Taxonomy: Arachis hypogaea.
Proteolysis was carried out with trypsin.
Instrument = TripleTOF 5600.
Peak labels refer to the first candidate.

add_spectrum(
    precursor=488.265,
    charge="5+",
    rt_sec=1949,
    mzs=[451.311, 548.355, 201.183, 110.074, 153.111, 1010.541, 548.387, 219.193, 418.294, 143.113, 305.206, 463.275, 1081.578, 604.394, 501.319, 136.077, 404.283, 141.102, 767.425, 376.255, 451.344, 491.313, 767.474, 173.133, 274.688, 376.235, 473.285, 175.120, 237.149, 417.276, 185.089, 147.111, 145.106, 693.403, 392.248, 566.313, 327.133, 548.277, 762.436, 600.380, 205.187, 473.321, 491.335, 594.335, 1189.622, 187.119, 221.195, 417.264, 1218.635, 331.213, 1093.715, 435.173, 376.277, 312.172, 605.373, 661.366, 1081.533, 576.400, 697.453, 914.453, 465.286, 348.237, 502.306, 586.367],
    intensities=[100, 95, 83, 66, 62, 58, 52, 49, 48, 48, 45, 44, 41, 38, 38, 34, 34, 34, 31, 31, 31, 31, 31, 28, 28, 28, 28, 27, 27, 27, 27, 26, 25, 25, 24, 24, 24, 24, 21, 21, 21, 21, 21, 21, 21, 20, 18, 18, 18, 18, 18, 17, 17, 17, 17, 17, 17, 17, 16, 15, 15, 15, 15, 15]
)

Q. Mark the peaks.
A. 451.311 -> y1 +K[iTRAQ8plex], 274.688 -> y2++ +P, 404.283 -> b1 +[iTRAQ8plex]-V, 491.313 -> b2 +S, 604.394 -> b3 +L, 1010.541 -> b6 +YQD, 1081.578 -> b7 +A, 1218.635 -> b8 +H, 576.400 -> a3, 136.077 -> immonium Y

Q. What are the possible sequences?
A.
- [iTRAQ8plex]-VSLYQDAHVPDNFVPK[iTRAQ8plex] (almost certain)